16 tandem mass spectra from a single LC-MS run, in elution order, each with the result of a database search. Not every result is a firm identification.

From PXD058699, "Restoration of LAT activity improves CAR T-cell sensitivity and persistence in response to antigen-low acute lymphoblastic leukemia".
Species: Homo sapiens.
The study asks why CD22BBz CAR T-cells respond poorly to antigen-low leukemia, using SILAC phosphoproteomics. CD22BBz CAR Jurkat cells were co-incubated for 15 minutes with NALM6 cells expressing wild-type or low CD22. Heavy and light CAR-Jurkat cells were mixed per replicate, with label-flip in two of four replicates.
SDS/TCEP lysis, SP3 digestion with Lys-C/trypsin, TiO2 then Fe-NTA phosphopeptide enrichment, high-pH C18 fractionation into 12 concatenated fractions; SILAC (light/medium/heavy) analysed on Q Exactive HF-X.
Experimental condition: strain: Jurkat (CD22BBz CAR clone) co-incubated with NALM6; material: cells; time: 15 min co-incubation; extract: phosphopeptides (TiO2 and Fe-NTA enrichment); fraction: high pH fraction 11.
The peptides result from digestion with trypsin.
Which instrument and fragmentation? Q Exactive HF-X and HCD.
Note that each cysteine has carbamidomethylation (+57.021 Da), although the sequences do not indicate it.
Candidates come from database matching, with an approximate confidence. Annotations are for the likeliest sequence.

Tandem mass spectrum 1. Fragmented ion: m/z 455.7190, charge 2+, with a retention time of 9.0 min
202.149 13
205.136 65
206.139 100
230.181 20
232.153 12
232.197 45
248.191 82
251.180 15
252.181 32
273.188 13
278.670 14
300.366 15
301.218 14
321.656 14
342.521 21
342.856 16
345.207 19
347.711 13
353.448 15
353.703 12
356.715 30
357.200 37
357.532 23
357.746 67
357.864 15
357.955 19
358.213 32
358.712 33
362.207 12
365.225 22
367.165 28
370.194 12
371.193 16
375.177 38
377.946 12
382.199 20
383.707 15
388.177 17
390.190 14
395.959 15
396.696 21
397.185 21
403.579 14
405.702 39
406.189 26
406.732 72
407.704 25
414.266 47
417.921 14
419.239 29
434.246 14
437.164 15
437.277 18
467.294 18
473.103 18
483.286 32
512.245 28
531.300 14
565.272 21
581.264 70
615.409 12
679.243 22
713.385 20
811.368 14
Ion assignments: none
Proposed peptide: no confident match

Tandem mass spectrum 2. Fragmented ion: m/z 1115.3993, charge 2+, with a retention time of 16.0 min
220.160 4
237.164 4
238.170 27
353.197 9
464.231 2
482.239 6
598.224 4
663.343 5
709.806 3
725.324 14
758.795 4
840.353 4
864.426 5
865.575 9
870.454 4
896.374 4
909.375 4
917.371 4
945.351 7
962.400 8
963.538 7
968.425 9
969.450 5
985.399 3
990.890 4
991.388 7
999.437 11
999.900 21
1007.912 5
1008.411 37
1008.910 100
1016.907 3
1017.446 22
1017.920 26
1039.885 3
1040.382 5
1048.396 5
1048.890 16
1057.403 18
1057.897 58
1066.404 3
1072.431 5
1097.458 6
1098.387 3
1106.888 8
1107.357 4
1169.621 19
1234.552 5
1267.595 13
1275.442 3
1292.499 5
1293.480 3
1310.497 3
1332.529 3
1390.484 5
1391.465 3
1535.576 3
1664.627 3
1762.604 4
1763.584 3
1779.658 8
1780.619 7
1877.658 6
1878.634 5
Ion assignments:
| m/z | ion |
|---|---|
| 238.170 | y2 |
| 353.197 | y3 |
| 482.239 | y4 |
| 725.324 | y6 |
| 840.353 | y7 |
| 1332.529 | y10 |
| 220.160 | y2-H2O |
| 464.231 | y4-H2O |
| 909.375 | y8-H3PO4 |
| 1072.431 | y9-H3PO4 |
| 1234.552 | y10-H3PO4 |
| 758.795 | y12-H3PO4++ |
| 945.351 | y16-H3PO4++ |
| 598.224 | b6-H2O |
| 962.400 | b9-H3PO4 |
| 1066.404 | precursor-H3PO4++ |
| 1106.888 | precursor-NH3++ |
Proposed peptide: QNGSNDS[Phospho]DR[Label:13C(6)]YS[Phospho]DNEEDSK[Label:2H(4)] [0.85]; or QNGS[Phospho]NDSDR[Label:13C(6)]YS[Phospho]DNEEDSK[Label:2H(4)] [0.15]
The doubt is over which residue is modified.

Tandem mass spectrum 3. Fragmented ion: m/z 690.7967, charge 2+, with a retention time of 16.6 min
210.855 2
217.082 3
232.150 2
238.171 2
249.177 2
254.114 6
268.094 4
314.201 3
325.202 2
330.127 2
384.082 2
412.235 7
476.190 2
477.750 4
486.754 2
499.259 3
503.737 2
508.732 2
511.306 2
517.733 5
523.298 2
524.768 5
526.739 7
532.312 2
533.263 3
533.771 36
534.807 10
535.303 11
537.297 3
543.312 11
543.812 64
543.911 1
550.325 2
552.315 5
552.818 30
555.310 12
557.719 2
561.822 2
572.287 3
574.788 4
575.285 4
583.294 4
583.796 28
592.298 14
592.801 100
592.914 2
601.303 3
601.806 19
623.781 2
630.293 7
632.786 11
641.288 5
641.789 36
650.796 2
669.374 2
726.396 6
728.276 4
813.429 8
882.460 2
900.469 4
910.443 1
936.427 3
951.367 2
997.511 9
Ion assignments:
| m/z | ion |
|---|---|
| 238.171 | y2 |
| 325.202 | y3 |
| 412.235 | y4 |
| 511.306 | y5 |
| 669.374 | y7 |
| 726.396 | y8 |
| 813.429 | y9 |
| 997.511 | y11 |
| 499.259 | y11++ |
| 217.082 | b2 |
| 384.082 | b3 |
| 533.771 | y12-H3PO4++ |
Proposed peptide: DTS[Phospho]PSSGSAVSSSK[Label:2H(4)] [0.98]

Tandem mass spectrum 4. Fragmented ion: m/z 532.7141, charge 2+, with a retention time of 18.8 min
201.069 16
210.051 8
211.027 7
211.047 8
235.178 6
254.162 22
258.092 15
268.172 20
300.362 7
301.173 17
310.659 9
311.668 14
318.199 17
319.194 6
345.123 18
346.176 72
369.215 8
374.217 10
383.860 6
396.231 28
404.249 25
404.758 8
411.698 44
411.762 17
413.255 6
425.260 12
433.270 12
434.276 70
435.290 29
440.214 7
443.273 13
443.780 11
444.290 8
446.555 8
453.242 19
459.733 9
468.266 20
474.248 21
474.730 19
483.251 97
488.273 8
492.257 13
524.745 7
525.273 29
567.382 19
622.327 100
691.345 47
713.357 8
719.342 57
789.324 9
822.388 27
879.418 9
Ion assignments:
| m/z | ion |
|---|---|
| 268.172 | y2 |
| 396.231 | y3 |
| 525.273 | y4 |
| 622.327 | y5 |
| 311.668 | y5++ |
| 789.324 | y6 |
| 691.345 | y6-H3PO4 |
| 346.176 | y6-H3PO4++ |
| 822.388 | y7-H3PO4 |
| 411.698 | y7-H3PO4++ |
| 879.418 | y8-H3PO4 |
| 440.214 | y8-H3PO4++ |
| 258.092 | b3-H2O |
| 345.123 | b4-H3PO4 |
Proposed peptide: SGMS[Phospho]PEQSR[Label:13C(6)] [0.99]

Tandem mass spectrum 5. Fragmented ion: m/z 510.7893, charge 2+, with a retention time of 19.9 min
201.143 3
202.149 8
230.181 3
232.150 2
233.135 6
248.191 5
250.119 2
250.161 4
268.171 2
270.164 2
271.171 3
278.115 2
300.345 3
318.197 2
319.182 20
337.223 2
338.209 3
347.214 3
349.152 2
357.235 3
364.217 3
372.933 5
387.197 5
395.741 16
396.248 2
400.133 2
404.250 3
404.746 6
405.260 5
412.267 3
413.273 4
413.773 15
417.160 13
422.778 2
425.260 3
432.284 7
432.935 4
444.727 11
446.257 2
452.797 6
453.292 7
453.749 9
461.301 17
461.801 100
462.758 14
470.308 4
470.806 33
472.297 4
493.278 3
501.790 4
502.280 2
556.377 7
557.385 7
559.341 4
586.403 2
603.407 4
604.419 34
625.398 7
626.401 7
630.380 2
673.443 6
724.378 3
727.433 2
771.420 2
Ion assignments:
| m/z | ion |
|---|---|
| 248.191 | y2 |
| 604.419 | y5 |
| 771.420 | y6 |
| 250.161 | b2 |
| 417.160 | b3 |
| 387.197 | b6++ |
| 230.181 | y2-H2O |
| 673.443 | y6-H3PO4 |
| 337.223 | y6-H3PO4++ |
| 232.150 | b2-H2O |
| 233.135 | b2-NH3 |
| 319.182 | b3-H3PO4 |
| 400.133 | b3-NH3 |
| 338.209 | b6-H3PO4++ |
| 461.801 | precursor-H3PO4++ |
| 501.790 | precursor-H2O++ |
| 502.280 | precursor-NH3++ |
| 357.235 | internal-PPR[Label:13C(6)] |
Proposed peptide: SR[Label:13C(6)]S[Phospho]PPR[Label:13C(6)]PK[Label:2H(4)] [0.35]

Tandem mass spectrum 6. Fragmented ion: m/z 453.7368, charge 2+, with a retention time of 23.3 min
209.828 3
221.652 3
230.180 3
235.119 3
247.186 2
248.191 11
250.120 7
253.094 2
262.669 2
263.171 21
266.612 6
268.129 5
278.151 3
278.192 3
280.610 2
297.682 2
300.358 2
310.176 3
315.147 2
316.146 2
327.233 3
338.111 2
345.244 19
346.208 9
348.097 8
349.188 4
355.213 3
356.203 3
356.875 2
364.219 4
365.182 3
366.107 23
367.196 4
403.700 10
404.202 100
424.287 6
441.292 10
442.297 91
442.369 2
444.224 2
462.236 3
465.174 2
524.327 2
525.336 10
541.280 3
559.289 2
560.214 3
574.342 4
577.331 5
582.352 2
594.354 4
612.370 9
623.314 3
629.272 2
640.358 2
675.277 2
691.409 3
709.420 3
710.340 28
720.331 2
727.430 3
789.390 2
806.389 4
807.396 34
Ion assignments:
| m/z | ion |
|---|---|
| 248.191 | y2 |
| 345.244 | y3 |
| 442.297 | y4 |
| 221.652 | y4++ |
| 623.314 | y5 |
| 710.340 | y6 |
| 807.396 | y7 |
| 404.202 | y7++ |
| 465.174 | b4 |
| 230.180 | y2-H2O |
| 327.233 | y3-H2O |
| 424.287 | y4-H2O |
| 525.336 | y5-H3PO4 |
| 263.171 | y5-H3PO4++ |
| 612.370 | y6-H3PO4 |
| 709.420 | y7-H3PO4 |
| 789.390 | y7-H2O |
| 355.213 | y7-H3PO4++ |
| 367.196 | b4-H3PO4 |
| 348.097 | internal-PST[Phospho]-H2O |
| 366.107 | internal-PST[Phospho] |
| 560.214 | internal-PST[Phospho]PP |
Proposed peptide: VPST[Phospho]PPPK[Label:2H(4)] [0.98]

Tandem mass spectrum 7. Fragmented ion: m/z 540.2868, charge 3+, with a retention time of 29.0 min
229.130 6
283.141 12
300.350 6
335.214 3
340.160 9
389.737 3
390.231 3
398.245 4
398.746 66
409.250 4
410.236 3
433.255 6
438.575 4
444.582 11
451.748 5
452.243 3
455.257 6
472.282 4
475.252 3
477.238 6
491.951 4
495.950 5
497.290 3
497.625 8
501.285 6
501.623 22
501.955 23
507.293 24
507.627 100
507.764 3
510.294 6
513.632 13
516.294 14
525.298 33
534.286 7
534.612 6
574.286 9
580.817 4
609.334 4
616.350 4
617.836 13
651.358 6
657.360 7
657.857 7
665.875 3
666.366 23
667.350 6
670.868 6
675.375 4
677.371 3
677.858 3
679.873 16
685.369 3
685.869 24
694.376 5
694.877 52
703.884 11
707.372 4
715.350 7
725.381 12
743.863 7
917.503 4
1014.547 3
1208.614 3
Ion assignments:
| m/z | ion |
|---|---|
| 409.250 | y3 |
| 398.746 | y6++ |
| 574.286 | y9++ |
| 715.350 | y12++ |
| 477.238 | y12+++ |
| 743.863 | y13++ |
| 472.282 | b5 |
| 389.737 | y6-H2O++ |
| 390.231 | y6-NH3++ |
| 433.255 | y7-H3PO4++ |
| 525.298 | y9-H3PO4++ |
| 617.836 | y11-H3PO4++ |
| 666.366 | y12-H3PO4++ |
| 694.877 | y13-H3PO4++ |
| 455.257 | b5-NH3 |
| 725.381 | b8-H3PO4 |
| 670.868 | b13-H3PO4++ |
| 507.627 | precursor-H3PO4+++ |
| 534.286 | precursor-H2O+++ |
| 534.612 | precursor-NH3+++ |
| 283.141 | internal-PGQ |
| 340.160 | internal-GPGQ |
| 616.350 | internal-PQR[Label:13C(6)]LD |
Proposed peptide: K[Label:2H(4)]GPGQPSS[Phospho]PQR[Label:13C(6)]LDR[Label:13C(6)] [0.95]

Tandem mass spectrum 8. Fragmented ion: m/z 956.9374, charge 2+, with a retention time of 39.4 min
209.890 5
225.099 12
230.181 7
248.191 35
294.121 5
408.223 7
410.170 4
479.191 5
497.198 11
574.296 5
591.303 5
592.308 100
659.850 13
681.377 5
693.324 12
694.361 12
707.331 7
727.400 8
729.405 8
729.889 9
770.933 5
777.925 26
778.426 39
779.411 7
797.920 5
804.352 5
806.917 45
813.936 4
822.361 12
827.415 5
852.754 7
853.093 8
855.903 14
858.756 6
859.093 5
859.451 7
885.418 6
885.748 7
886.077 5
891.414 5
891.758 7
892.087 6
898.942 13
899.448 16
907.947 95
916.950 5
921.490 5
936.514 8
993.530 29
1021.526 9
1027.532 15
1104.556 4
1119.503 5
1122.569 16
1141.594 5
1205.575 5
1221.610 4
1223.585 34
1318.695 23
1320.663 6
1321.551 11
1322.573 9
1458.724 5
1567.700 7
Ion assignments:
| m/z | ion |
|---|---|
| 248.191 | y2 |
| 408.223 | y3 |
| 592.308 | y5 |
| 707.331 | y6 |
| 936.514 | y8 |
| 993.530 | y9 |
| 1122.569 | y10 |
| 1318.695 | y12 |
| 659.850 | y12++ |
| 855.903 | y16++ |
| 1321.551 | b13 |
| 230.181 | y2-H2O |
| 574.296 | y5-H2O |
| 1104.556 | y10-H2O |
| 694.361 | y13-H3PO4++ |
| 729.889 | y14-H3PO4++ |
| 806.917 | y16-H3PO4++ |
| 410.170 | b5-H2O |
| 497.198 | b6-H3PO4 |
| 693.324 | b8-H3PO4 |
| 822.361 | b9-H3PO4 |
| 1223.585 | b13-H3PO4 |
| 1567.700 | b16-H3PO4 |
| 907.947 | precursor-H3PO4++ |
Proposed peptide: SDGPAS[Phospho]PVEGPK[Label:2H(4)]DPSCPK[Label:2H(4)] [0.99]

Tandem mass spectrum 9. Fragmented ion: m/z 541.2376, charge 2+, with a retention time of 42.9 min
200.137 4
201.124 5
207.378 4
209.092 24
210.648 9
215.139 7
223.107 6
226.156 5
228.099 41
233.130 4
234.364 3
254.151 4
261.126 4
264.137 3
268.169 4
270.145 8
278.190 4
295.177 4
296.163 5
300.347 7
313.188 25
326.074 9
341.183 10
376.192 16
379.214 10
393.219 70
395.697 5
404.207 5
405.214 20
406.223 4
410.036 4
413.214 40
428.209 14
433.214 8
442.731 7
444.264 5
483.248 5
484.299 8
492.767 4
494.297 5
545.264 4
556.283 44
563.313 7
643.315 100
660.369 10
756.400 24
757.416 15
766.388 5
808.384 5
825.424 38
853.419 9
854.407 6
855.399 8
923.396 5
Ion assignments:
| m/z | ion |
|---|---|
| 296.163 | y2 |
| 393.219 | y3 |
| 556.283 | y4 |
| 643.315 | y5 |
| 756.400 | y6 |
| 923.396 | y7 |
| 326.074 | b3 |
| 376.192 | y3-NH3 |
| 825.424 | y7-H3PO4 |
| 413.214 | y7-H3PO4++ |
| 228.099 | b3-H3PO4 |
| 341.183 | b4-H3PO4 |
| 201.124 | internal-LS |
| 233.130 | internal-YP-CO |
| 261.126 | internal-YP |
Proposed peptide: SAS[Phospho]LSYPDR[Label:13C(6)] [0.99]

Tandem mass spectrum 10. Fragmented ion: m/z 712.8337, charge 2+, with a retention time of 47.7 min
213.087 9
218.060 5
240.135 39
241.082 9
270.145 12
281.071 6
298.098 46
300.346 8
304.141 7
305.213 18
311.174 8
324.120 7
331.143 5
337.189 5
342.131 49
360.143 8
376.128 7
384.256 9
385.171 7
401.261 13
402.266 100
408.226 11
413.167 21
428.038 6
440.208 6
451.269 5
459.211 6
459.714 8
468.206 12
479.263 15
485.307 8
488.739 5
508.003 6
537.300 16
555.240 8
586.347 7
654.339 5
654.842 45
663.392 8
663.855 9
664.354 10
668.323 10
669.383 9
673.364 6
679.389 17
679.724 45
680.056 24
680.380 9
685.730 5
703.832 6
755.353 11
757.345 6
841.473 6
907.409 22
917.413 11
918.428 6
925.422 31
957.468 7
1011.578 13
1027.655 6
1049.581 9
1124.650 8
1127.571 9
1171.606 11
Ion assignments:
| m/z | ion |
|---|---|
| 305.213 | y3 |
| 402.266 | y4 |
| 757.345 | y7 |
| 957.468 | y9 |
| 1127.571 | y11 |
| 298.098 | b2 |
| 468.206 | b4 |
| 555.240 | b5 |
| 668.323 | b6 |
| 755.353 | b7 |
| 384.256 | y4-H2O |
| 485.307 | y5-H3PO4 |
| 925.422 | b9-H3PO4 |
| 440.208 | a4 |
| 703.832 | precursor-H2O++ |
| 331.143 | internal-CGL |
| 376.128 | internal-T[Phospho]PP |
Proposed peptide: HCGLSLSST[Phospho]PPGK[Label:2H(4)] [0.85]; or HCGLSLSS[Phospho]TPPGK[Label:2H(4)] [0.15]
The doubt is over which residue is modified.

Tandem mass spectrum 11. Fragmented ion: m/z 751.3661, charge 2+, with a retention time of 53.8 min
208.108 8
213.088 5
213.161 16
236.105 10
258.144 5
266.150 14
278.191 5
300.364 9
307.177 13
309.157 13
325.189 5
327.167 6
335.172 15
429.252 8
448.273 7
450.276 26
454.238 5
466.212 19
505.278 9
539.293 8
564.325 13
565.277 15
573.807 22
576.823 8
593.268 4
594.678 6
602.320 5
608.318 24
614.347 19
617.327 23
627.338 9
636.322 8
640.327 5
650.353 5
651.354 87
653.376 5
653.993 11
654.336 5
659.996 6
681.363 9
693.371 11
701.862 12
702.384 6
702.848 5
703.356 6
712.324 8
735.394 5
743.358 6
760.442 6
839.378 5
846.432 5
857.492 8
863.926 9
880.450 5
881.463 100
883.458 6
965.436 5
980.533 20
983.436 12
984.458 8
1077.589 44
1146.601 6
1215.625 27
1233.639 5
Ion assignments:
| m/z | ion |
|---|---|
| 450.276 | y4 |
| 564.325 | y5 |
| 651.354 | y6 |
| 881.463 | y8 |
| 980.533 | y9 |
| 1077.589 | y10 |
| 539.293 | y10++ |
| 258.144 | b3 |
| 1146.601 | y11-H3PO4 |
| 573.807 | y11-H3PO4++ |
| 1233.639 | y12-H3PO4 |
| 617.327 | y12-H3PO4++ |
| 327.167 | b4-H3PO4 |
| 654.336 | b7-H3PO4 |
| 702.384 | precursor-H3PO4++ |
Proposed peptide: VASS[Phospho]PVMVSNPATR[Label:13C(6)] [0.98]

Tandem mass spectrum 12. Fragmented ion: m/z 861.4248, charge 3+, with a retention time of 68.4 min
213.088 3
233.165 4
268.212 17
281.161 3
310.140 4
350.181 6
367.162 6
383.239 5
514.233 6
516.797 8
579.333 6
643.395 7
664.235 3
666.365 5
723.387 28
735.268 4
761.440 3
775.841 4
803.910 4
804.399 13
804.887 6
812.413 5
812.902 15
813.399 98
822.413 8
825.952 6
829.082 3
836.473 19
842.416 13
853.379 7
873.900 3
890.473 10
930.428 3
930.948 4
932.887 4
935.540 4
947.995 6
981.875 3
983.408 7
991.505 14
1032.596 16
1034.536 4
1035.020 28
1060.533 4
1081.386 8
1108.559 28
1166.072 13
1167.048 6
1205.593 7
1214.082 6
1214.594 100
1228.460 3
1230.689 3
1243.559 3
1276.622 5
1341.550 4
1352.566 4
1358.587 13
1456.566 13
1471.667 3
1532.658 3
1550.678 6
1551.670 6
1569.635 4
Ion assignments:
| m/z | ion |
|---|---|
| 579.333 | y7 |
| 666.365 | y8 |
| 723.387 | y9 |
| 836.473 | y10 |
| 935.540 | y11 |
| 1032.596 | y12 |
| 516.797 | y12++ |
| 1230.689 | y14 |
| 761.440 | y16++ |
| 825.952 | y17++ |
| 890.473 | y18++ |
| 947.995 | y19++ |
| 991.505 | y20++ |
| 1035.020 | y21++ |
| 1108.559 | y22++ |
| 1166.072 | y23++ |
| 1214.594 | y24++ |
| 842.416 | y25+++ |
| 367.162 | b4 |
| 514.233 | b5 |
| 1352.566 | b12 |
| 1550.678 | b14 |
| 775.841 | b14++ |
| 873.900 | b16++ |
| 1205.593 | y24-H2O++ |
| 1532.658 | b14-H2O |
| 213.088 | internal-PD |
| 310.140 | internal-PPD |
| 1551.670 | b14 M+1 |
Proposed peptide: GPPDFSSDEER[Label:13C(6)]EPTPVLGSGAAAAGR[Label:13C(6)] [0.99]

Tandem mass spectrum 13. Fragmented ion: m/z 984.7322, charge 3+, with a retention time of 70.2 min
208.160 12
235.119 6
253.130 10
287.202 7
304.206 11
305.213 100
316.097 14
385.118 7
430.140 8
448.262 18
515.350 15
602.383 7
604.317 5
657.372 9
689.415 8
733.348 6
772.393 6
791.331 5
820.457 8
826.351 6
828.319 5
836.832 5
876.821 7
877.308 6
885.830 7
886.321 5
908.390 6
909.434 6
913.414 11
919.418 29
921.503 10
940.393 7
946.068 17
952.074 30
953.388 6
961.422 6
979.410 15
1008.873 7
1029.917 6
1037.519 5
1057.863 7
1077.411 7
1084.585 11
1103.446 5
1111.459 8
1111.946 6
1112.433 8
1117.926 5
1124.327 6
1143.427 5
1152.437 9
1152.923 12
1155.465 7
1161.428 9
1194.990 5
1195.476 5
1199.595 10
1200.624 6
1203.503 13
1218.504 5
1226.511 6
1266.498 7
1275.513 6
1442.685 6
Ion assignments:
| m/z | ion |
|---|---|
| 208.160 | y2 |
| 305.213 | y3 |
| 515.350 | y5 |
| 602.383 | y6 |
| 689.415 | y7 |
| 820.457 | y8 |
| 921.503 | y9 |
| 1199.595 | y11 |
| 1442.685 | y13 |
| 448.262 | b4 |
| 1077.411 | b9 |
| 877.308 | b14++ |
| 287.202 | y3-H2O |
| 604.317 | b6-H3PO4 |
| 828.319 | b14-H3PO4++ |
| 885.830 | b15-H3PO4++ |
| 1057.863 | b17-H2O++ |
| 1275.513 | b22-H3PO4++ |
| 952.074 | precursor-H3PO4+++ |
Proposed peptide: GR[Label:13C(6)]LDSS[Phospho]EMDHS[Phospho]ENEDYTMSSPLPGK[Label:2H(4)] [0.55]; or GR[Label:13C(6)]LDS[Phospho]SEMDHS[Phospho]ENEDYTMSSPLPGK[Label:2H(4)] [0.45]
The doubt is over which residue is modified.

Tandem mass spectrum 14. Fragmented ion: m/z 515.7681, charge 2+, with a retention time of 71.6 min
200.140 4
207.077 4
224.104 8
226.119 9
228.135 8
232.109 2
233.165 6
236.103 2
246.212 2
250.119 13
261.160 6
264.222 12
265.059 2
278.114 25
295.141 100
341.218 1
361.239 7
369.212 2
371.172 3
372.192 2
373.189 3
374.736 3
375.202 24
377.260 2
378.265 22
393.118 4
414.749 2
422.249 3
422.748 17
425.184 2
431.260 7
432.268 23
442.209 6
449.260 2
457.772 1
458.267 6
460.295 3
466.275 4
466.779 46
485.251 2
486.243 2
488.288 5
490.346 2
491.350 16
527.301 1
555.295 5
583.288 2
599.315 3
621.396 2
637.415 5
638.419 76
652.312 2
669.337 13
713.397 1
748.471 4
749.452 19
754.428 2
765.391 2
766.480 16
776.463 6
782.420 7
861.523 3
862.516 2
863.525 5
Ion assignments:
| m/z | ion |
|---|---|
| 264.222 | y2 |
| 378.265 | y3 |
| 491.350 | y4 |
| 638.419 | y5 |
| 766.480 | y6 |
| 863.525 | y7 |
| 432.268 | y7++ |
| 265.059 | b2 |
| 393.118 | b3 |
| 246.212 | y2-H2O |
| 361.239 | y3-NH3 |
| 621.396 | y5-NH3 |
| 749.452 | y6-NH3 |
| 295.141 | b3-H3PO4 |
| 442.209 | b4-H3PO4 |
| 555.295 | b5-H3PO4 |
| 669.337 | b6-H3PO4 |
| 782.420 | b7-H3PO4 |
| 466.779 | precursor-H3PO4++ |
| 200.140 | internal-IN-CO |
| 226.119 | internal-PQ |
| 228.135 | internal-IN |
| 233.165 | internal-FI-CO |
| 261.160 | internal-FI |
| 341.218 | internal-INL |
| 373.189 | internal-PQF |
| 375.202 | internal-FIN |
| 488.288 | internal-FINL |
| 713.397 | internal-PQFINL |
Proposed peptide: S[Phospho]PQFINLK[Label:2H(4)] [0.99]

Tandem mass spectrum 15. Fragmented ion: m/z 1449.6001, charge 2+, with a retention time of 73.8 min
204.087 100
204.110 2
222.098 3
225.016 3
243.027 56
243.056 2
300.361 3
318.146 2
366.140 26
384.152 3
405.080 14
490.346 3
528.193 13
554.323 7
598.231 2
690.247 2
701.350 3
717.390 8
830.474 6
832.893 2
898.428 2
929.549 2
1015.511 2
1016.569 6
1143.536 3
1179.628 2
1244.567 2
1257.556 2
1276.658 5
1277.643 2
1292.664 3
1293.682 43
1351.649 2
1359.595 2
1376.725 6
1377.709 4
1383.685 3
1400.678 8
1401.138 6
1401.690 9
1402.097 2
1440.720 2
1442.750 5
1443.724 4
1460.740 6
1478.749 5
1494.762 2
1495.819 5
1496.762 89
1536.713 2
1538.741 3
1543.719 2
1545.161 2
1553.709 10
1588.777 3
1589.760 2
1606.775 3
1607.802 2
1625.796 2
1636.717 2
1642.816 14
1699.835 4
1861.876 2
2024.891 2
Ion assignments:
| m/z | ion |
|---|---|
| 898.428 | y8 |
| 1143.536 | y11 |
| 1244.567 | y12 |
| 1359.595 | y13 |
| 1553.709 | y15 |
| 1636.717 | y16-H3PO4 |
| 318.146 | b3-H2O |
Proposed peptide: STFVQSPADACT[Phospho]PPDTSSASEDEGSLR[Label:13C(6)] [0.45]; or S[Phospho]TFVQSPADACTPPDTSSASEDEGSLR[Label:13C(6)] [0.10]; or STFVQS[Phospho]PADACTPPDTSSASEDEGSLR[Label:13C(6)] [0.05]
The doubt is over which residue is modified.

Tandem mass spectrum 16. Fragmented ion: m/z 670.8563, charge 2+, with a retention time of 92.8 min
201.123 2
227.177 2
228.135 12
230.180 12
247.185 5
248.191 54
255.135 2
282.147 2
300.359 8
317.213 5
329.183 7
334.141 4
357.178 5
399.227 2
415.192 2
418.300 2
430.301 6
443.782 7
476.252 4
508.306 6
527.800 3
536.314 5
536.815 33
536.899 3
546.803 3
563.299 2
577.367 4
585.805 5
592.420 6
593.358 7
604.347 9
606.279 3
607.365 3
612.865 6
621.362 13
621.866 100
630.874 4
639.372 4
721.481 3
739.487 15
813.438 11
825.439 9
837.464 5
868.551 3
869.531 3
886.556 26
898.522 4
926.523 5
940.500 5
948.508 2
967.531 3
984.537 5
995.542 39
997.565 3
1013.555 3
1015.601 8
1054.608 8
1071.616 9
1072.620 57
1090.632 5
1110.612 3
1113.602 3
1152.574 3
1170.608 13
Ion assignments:
| m/z | ion |
|---|---|
| 248.191 | y2 |
| 415.192 | y3 |
| 837.464 | y6 |
| 984.537 | y7 |
| 1170.608 | y9 |
| 585.805 | y9++ |
| 228.135 | b3 |
| 357.178 | b4 |
| 813.438 | b7 |
| 926.523 | b8 |
| 230.180 | y2-H2O |
| 317.213 | y3-H3PO4 |
| 430.301 | y4-H3PO4 |
| 592.420 | y5-H3PO4 |
| 739.487 | y6-H3PO4 |
| 886.556 | y7-H3PO4 |
| 443.782 | y7-H3PO4++ |
| 1015.601 | y8-H3PO4 |
| 508.306 | y8-H3PO4++ |
| 1072.620 | y9-H3PO4 |
| 536.815 | y9-H3PO4++ |
| 593.358 | y10-H3PO4++ |
| 995.542 | b9-H3PO4 |
| 546.803 | b10-H3PO4++ |
| 329.183 | a4 |
| 621.866 | precursor-H3PO4++ |
| 334.141 | internal-GEF |
Proposed peptide: GIGEFFR[Label:13C(6)]LS[Phospho]PK[Label:2H(4)] [0.99]